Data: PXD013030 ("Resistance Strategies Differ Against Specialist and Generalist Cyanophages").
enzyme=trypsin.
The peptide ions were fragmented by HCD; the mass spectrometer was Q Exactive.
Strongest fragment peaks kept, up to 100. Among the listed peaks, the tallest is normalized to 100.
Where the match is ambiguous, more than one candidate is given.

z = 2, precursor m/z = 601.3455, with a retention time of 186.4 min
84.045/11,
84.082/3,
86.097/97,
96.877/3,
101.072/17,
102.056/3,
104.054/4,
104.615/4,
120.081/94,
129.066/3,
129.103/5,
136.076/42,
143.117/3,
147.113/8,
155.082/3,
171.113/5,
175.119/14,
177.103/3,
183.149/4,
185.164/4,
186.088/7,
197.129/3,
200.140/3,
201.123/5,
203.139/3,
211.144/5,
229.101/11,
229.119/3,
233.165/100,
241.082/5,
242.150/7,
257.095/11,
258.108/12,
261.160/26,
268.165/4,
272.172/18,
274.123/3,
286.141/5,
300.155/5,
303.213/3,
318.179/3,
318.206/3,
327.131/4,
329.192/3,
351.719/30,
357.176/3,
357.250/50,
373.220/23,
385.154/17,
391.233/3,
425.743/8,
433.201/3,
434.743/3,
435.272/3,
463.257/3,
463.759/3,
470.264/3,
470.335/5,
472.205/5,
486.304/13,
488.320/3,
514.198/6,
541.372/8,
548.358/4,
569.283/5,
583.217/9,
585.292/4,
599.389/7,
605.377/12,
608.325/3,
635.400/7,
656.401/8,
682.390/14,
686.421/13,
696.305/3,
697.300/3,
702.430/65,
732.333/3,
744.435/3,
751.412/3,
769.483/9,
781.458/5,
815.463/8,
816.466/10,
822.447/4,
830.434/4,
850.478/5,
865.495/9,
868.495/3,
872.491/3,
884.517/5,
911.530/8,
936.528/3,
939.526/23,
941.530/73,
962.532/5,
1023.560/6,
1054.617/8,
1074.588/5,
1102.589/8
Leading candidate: FLGDLDALPLK
Conf.: almost certain, 99%
Modifications: none
Elemental formula: C57H92N12O16
Calculated monoisotopic mass: 1200.6754 Da
Error: +0.8 ppm
Intensity explained: 47%
Bonds covered: 9 of 10
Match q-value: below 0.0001
Precursor neutral mass: 1200.676 Da
Peaks accounted for: 84.08 K-NH3 immonium, 86.10 L/I immonium, 120.08 F immonium, 129.10 y1-H2O, 143.12 int. LG-CO, 147.11 y1, 171.11 int. LG, 183.15 int. LP-CO, 201.12 int. DL-CO, 211.14 int. LP, 229.12 int. DL, 233.17 a2, 261.16 b2, 286.14 int. LGD, 300.16 int. LDA, 318.18 b3, 357.25 y3, 470.34 y4, 541.37 y5, 656.40 y6, 769.48 y7, 884.52 y8, 941.53 y9, 1054.62 y10
Likely also present: TDRPVLVSAYPGLLFR [z=3] - 175.12 y1, 435.27 y3, 548.36 y4, 605.38 y5, 682.39 b6, 702.43 y6, 781.46 b7, 865.50 y7, 868.50 b8, 936.53 y8, 939.53 b9, 1023.56 y9, 1102.59 b10